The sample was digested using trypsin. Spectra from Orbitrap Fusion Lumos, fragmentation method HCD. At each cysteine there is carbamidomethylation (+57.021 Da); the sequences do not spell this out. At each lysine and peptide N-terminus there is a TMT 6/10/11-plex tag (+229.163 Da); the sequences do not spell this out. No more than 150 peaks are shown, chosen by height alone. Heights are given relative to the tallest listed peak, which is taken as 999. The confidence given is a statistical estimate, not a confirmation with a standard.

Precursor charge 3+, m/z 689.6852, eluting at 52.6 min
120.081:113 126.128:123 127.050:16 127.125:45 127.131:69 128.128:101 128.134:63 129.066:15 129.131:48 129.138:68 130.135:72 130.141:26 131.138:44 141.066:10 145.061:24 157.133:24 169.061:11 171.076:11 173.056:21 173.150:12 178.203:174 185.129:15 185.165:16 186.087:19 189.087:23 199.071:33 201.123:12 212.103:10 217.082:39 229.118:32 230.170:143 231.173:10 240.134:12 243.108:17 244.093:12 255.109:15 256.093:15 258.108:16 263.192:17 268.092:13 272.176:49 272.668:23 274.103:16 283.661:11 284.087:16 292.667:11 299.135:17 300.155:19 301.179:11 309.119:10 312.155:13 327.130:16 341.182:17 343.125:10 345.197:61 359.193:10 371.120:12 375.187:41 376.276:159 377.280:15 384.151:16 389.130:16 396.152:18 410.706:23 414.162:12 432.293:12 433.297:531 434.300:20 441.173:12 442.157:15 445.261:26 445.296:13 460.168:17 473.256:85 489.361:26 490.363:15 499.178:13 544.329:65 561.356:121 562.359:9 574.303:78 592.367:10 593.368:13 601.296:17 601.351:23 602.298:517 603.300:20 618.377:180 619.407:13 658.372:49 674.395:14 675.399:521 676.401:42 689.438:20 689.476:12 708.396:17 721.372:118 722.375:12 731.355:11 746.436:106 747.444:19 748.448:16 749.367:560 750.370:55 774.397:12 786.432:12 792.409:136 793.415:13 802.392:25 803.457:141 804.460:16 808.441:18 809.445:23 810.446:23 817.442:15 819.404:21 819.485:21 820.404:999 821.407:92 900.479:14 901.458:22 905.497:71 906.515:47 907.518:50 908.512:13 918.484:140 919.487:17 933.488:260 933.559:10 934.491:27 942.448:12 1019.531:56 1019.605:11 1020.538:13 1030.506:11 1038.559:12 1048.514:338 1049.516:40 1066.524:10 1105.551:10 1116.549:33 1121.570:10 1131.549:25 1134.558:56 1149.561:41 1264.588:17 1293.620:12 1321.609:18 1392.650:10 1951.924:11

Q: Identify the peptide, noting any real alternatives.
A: DQEFAIDTN(+0.98)GAGGQGK
Confidence: high

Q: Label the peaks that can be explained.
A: 120.08 immonium F; 126.13 reporter; 127.13 reporter; 127.13 reporter; 128.13 reporter; 128.13 reporter; 129.07 internal-GA; 129.13 reporter; 129.14 reporter; 130.14 reporter; 130.14 reporter; 131.14 reporter; 145.06 internal-N(+0.98)G-CO; 157.13 internal-AI-CO; 173.06 internal-N(+0.98)G; 185.13 internal-AI; 186.09 internal-GQ; 189.09 internal-DT-CO; 199.07 internal-DT-H2O; 201.12 internal-ID-CO; 217.08 internal-DT; 229.12 internal-ID; 230.17 intact tag; 231.17 intact tag+i; 243.11 internal-GGQ; 244.09 internal-N(+0.98)GA; 256.09 internal-TN(+0.98)G-H2O; 258.11 internal-QE; 272.67 y3-NH3^2; 274.10 internal-TN(+0.98)G; 300.16 internal-AID; 301.18 y4-NH3^2; 345.20 b1; 376.28 y1; 377.28 y1+i; 389.13 internal-DTN(+0.98)G; 433.30 y2; 434.30 y2+i; 445.26 a2; 473.26 b2; 544.33 y3-NH3; 561.36 y3; 562.36 y3+i; 574.30 a3; 601.35 y4-NH3; 602.30 b3; 603.30 b3+i; 618.38 y4; 658.37 y5-NH3; 675.40 y5; 676.40 y5+i; 721.37 a4; 722.38 a4+i; 731.36 b4-H2O; 746.44 y6; 747.44 y6+i; 748.45 y6+2i; 749.37 b4; 750.37 b4+i; 786.43 y7-NH3; 792.41 a5; 793.42 a5+i; 802.39 b5-H2O; 803.46 y7; 804.46 y7+i; 820.40 b5; 821.41 b5+i; 901.46 y8-NH3; 905.50 a6; 918.48 y8; 919.49 y8+i; 933.49 b6; 934.49 b6+i; 1019.53 y9; 1020.54 y9+i; 1030.51 b7-H2O; 1048.51 b7; 1049.52 b7+i; 1116.55 y10-H2O; 1121.57 a8; 1131.55 b8-H2O; 1134.56 y10; 1149.56 b8; 1264.59 b9; 1293.62 a10; 1321.61 b10; 1392.65 b11